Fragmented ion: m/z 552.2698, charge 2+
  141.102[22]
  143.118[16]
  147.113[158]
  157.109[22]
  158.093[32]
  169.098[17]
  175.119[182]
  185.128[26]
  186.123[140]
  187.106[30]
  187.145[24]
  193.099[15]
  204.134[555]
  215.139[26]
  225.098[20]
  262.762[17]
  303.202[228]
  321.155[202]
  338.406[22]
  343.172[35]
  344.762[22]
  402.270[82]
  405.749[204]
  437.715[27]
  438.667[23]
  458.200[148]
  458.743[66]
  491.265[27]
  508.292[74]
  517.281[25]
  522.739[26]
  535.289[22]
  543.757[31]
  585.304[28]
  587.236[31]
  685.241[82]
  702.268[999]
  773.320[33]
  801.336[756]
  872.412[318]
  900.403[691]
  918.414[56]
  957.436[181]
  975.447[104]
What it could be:
1. RGEDEDVVGK	high, 99%
Modifications: none; Formula: C44H74N14O19; Calculated monoisotopic mass: 1102.5255 Da; Bonds covered: 7 of 9; Order taken from the database: R1-E3
Assignments: 702.268 b6 | 801.336 b7 | 900.403 b8 | 204.134 y2 | 872.412 a8 | 303.202 y3 | 147.113 y1 | 458.200 b4 | 186.123 y2-H2O | 402.270 y4 | 685.241 b6-NH3 | 343.172 b3 | 587.236 b5 | 543.757 parent-NH3++ | 187.106 y2-NH3

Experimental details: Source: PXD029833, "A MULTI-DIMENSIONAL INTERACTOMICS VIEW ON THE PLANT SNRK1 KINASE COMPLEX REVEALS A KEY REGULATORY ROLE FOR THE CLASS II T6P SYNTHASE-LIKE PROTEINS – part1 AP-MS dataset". Derived from Arabidopsis thaliana. The protein sample was treated with trypsin for digestion.